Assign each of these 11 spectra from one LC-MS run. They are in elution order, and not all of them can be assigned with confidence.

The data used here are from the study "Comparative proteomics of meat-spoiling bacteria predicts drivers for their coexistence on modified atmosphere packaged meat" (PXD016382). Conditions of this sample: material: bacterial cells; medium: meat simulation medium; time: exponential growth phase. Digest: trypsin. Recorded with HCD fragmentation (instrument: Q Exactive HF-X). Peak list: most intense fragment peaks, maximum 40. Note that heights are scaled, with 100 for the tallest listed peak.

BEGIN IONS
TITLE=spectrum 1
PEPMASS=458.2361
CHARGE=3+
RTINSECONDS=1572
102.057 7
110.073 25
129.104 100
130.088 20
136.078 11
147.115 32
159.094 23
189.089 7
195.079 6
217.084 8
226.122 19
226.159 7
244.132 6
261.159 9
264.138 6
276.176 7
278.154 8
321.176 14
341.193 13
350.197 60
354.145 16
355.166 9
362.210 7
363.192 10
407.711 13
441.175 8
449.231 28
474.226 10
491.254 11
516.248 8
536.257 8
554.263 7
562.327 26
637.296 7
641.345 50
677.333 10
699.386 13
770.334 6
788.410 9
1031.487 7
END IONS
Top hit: NPKPQEWQSEK as its M+2 isotope [almost certain]
Elemental formula: C60H91N17O20 | Protein's organism: Carnobacterium maltaromaticum | Observed mass: 1371.686 Da (M+2 peak) | Stretches of unproven order: N1-K3, P4-E6, S9-E10
Peak assignments: 129.104 y1-H2O | 147.115 y1 | 159.094 imm W | 130.088 y1-NH3 | 491.254 y4 | 363.192 y3 | 474.226 y4-NH3 | 677.333 y5 | 355.166 internal PQE | 516.248 y8^2+ | 102.057 imm E | 1031.487 y8 | 195.079 b2-NH3

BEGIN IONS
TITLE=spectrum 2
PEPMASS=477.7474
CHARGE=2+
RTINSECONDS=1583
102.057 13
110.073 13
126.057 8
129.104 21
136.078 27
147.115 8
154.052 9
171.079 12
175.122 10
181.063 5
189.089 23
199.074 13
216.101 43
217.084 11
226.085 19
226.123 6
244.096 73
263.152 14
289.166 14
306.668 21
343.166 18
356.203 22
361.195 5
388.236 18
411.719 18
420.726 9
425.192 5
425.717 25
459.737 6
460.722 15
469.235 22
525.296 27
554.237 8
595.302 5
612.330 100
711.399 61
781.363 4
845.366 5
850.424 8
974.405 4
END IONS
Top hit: NEVSHVNR [almost certain]
Elemental formula: C38H63N15O14 | Observed mass: 953.480 Da | Stretches of unproven order: none
Peak assignments: 612.330 y5 | 244.096 b2 | 711.399 y6 | 216.101 a2 | 525.296 y4 | 356.203 y6^2+ | 469.235 precursor-NH3^2+ | 306.668 y5^2+ | 226.085 b2-H2O | 343.166 b3 | 411.719 y7-H2O^2+ | 388.236 y3 | 289.166 y2 | 263.152 y4^2+ | 102.057 imm E | 110.073 imm H | 175.122 y1 | 420.726 y7^2+ | 595.302 y5-NH3

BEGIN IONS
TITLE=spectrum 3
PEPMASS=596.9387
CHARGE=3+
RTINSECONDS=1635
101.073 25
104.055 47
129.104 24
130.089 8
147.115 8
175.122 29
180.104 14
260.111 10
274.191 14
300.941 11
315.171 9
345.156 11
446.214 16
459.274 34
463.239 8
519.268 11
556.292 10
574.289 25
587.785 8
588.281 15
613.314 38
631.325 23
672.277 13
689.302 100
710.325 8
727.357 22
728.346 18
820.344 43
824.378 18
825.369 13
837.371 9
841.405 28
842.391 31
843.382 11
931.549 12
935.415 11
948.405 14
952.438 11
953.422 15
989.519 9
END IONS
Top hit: KGEMQDMQNNGN[Ammonia-loss]GQVR [more likely than not]
Observed mass: 1787.794 Da
Peak assignments: 689.302 b6 | 104.055 imm M | 820.344 b7 | 613.314 y6 | 459.274 y4 | 175.122 y1 | 841.405 y8 | 101.073 imm Q | 727.357 y7 | 824.378 y8-NH3 | 446.214 b4 | 274.191 y2 | 948.405 b8 | 672.277 b6-NH3 | 345.156 b6^2+ | 952.438 y9-NH3 | 260.111 internal MQ | 556.292 y5 | 315.171 b3 | 710.325 y7-NH3

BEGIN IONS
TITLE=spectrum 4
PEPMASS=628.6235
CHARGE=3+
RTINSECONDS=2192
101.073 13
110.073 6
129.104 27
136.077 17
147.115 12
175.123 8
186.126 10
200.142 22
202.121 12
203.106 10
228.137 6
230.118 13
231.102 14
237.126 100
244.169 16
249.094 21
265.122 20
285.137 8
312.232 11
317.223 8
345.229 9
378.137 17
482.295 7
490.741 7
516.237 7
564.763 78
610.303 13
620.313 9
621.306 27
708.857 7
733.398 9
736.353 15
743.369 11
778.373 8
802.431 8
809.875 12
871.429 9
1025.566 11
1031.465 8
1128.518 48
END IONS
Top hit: TYM[Oxidation]TELPC[Carbamidomethyl]QTC[Carbamidomethyl]HGLR as its M+1 isotope [almost certain]
Elemental formula: C77H123N23O26S3 | Protein's organism: Carnobacterium maltaromaticum | Observed mass: 1882.849 Da (M+1 peak) | Stretches of unproven order: T1-Y2, T4-E5, T10-C11, G13-L14
Peak assignments: 237.126 a2 | 564.763 y9^2+ | 1128.518 y9 | 621.306 y10^2+ | 249.094 internal M[Oxidation]T | 265.122 b2 | 378.137 internal M[Oxidation]TE | 136.077 imm Y | 736.353 y12^2+ | 231.102 internal TE | 101.073 imm Q | 230.118 internal QT | 202.121 internal QT-CO | 809.875 y13^2+ | 743.369 y6 | 203.106 internal TE-CO | 345.229 y3 | 871.429 y7 | 1031.465 y8 | 175.123 y1 | 516.237 y8^2+ | 482.295 y4 | 110.073 imm H

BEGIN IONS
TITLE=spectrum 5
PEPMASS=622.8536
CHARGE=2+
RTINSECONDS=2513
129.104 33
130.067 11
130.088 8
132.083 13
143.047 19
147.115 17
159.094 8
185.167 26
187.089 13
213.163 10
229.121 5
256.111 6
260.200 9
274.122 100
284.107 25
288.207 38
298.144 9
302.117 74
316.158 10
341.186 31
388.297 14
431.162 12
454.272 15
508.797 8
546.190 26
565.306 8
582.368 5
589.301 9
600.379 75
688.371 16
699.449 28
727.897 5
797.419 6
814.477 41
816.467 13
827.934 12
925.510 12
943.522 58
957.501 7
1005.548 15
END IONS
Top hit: IDSLKVEGDLR [about even]; IDSIKVEGDLR [about even]
Observed mass: 1243.693 Da
Peak assignments for the first candidate: 288.207 y2 | 688.371 y6 | 816.467 y7 | 316.158 b3 | 298.144 b3-H2O | 589.301 y5 | 508.797 y9^2+ | 957.501 b9 | 229.121 b2

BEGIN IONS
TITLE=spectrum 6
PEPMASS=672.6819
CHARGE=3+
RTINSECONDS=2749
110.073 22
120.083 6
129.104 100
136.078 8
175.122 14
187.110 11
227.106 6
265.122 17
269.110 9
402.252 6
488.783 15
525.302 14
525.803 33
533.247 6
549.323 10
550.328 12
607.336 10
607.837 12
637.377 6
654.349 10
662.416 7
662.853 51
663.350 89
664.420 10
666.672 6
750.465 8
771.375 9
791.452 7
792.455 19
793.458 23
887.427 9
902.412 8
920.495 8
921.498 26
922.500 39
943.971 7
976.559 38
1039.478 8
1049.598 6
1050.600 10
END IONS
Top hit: KLENNGDMHPELFTLTR as its M+1 isotope [almost certain]
Elemental formula: C87H139N25O28S | Protein's organism: Carnobacterium maltaromaticum | Observed mass: 2015.024 Da (M+1 peak) | Stretches of unproven order: E3-D7, P10-E11, F13-T16
Peak assignments: 976.559 y8 | 110.073 imm H | 488.783 y8^2+ | 175.122 y1 | 771.375 b7 | 887.427 y15^2+ | 1039.478 b9 | 902.412 b8 | 750.465 y6 | 943.971 y16^2+ | 637.377 y5 | 120.083 imm F | 666.672 precursor-NH3^3+

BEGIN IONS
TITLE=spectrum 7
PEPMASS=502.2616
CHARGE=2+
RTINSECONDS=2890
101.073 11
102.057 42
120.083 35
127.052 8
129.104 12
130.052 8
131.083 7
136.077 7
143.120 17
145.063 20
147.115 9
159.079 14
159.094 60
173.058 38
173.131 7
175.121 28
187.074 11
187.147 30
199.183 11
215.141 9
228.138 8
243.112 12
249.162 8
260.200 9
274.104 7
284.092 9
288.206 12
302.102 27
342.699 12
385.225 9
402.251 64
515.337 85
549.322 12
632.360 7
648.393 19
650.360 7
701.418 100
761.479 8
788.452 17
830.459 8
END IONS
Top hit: DGEWINIR as its M+1 isotope [almost certain]
Elemental formula: C44H67N13O14 | Protein's organism: Carnobacterium maltaromaticum | Observed mass: 1002.509 Da (M+1 peak) | Stretches of unproven order: D1-G2
Peak assignments: 701.418 y5 | 515.337 y4 | 402.251 y3 | 159.094 imm W | 102.057 imm E | 173.058 b2 | 175.121 y1 | 302.102 b3 | 145.063 a2 | 159.079 internal GE-CO | 288.206 y2 | 342.699 y5-NH3^2+ | 187.074 internal GE | 284.092 b3-H2O | 385.225 y3-NH3 | 830.459 y6 | 228.138 internal IN | 274.104 a3

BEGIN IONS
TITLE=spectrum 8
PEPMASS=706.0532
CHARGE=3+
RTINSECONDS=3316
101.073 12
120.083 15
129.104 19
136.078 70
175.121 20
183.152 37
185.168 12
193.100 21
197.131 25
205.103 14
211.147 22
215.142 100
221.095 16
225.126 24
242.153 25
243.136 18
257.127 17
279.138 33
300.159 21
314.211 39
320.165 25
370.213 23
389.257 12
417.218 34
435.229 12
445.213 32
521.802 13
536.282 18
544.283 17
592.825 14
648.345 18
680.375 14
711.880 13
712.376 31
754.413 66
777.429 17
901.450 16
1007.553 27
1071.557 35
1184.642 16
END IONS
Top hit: EIGYVIQQIGLM[Oxidation]PHMTIR as its M+1 isotope [almost certain]
Elemental formula: C94H155N25O26S2 | Protein's organism: Carnobacterium maltaromaticum | Observed mass: 2115.138 Da (M+1 peak) | Stretches of unproven order: E1-I2, Y4-V5, I6-Q8, G10-L11, P13-M15, T16-I17
Peak assignments: 215.142 a2 | 136.078 imm Y | 754.413 y6 | 1071.557 y9 | 445.213 b4-H2O | 712.376 y12-NH3^2+ | 1007.553 y9-CH4SO | 320.165 internal GYV | 242.153 internal IQ | 225.126 b2-H2O | 370.213 internal IQQ | 193.100 internal GY-CO | 300.159 b3 | 175.121 y1 | 243.136 b2 | 648.345 y11-NH3^2+ | 536.282 y9^2+ | 777.429 y13^2+ | 544.283 b5-H2O | 257.127 internal QQ | 1184.642 y10 | 901.450 y7 | 221.095 internal GY | 592.825 y10^2+ | 711.880 y12-H2O^2+ | 389.257 y3 | 101.073 imm Q

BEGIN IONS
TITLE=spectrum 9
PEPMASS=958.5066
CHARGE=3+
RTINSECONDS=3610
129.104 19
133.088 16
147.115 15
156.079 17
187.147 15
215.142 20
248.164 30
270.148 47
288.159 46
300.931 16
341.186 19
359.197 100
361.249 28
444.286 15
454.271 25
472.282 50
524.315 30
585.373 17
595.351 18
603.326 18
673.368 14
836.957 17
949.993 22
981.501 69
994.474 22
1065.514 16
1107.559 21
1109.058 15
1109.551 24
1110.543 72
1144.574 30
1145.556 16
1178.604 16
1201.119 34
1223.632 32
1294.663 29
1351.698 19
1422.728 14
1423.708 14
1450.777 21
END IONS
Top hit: SSLAILASDDHAGLVQAIEGDDVAYLTK as its M+1 isotope [almost certain]
Elemental formula: C125H202N32O45 | Protein's organism: Carnobacterium maltaromaticum | Observed mass: 2872.498 Da (M+1 peak) | Stretches of unproven order: S1-L3, S8-H11, A12-L14, I18-E19, G20-V23
Peak assignments: 359.197 b4 | 1110.543 b11 | 981.501 y9 | 472.282 b5 | 270.148 b3-H2O | 288.159 b3 | 1201.119 y23^2+ | 1223.632 y11 | 524.315 y4 | 248.164 y2 | 1144.574 y22^2+ | 1294.663 y12 | 361.249 y3 | 454.271 b5-H2O | 1109.551 y21^2+ iso1 | 1450.777 b15 | 215.142 internal LT | 341.186 b4-H2O | 1351.698 b14 | 129.104 y1-H2O | 595.351 y5 | 585.373 b6 | 147.115 y1 | 1109.058 y21^2+ | 187.147 internal LT-CO | 444.286 a5 | 1422.728 y13

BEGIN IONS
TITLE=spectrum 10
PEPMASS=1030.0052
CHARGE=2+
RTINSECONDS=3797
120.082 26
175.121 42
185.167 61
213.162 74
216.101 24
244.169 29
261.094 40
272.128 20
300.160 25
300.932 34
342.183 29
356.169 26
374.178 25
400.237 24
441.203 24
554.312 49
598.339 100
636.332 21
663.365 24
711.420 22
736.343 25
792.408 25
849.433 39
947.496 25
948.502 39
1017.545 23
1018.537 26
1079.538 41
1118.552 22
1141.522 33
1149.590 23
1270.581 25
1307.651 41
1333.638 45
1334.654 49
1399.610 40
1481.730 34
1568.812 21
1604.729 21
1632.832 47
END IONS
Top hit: VGDASFFGQMAAELTVEER as its M+2 isotope [less likely]
Observed mass: 2057.996 Da (M+2 peak)
Peak assignments: 1333.638 y12 | 175.121 y1 | 120.082 imm F | 272.128 b3

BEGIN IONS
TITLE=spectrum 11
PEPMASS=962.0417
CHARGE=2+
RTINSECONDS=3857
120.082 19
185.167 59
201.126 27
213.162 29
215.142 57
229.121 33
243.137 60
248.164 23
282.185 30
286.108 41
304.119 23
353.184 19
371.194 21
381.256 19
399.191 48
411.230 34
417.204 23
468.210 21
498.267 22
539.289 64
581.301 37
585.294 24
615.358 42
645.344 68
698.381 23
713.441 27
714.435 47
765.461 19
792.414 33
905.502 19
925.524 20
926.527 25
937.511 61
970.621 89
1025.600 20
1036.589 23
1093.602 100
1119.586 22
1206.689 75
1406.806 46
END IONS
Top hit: ESSIVSIIGVGDLIYQTK as its M+1 isotope [almost certain]
Elemental formula: C86H144N20O29 | Protein's organism: Carnobacterium maltaromaticum | Observed mass: 1922.069 Da (M+1 peak) | Stretches of unproven order: E1-S3, S6-I7, G11-D12, Y15-Q16, T17-K18
Peak assignments: 1093.602 y10 | 1206.689 y11 | 539.289 y4 | 937.511 y8 | 399.191 b4-H2O | 1406.806 y13 | 286.108 b3-H2O | 585.294 b6-H2O | 698.381 b7-H2O | 304.119 b3 | 1036.589 y9 | 248.164 y2 | 417.204 b4 | 498.267 b5-H2O | 765.461 y6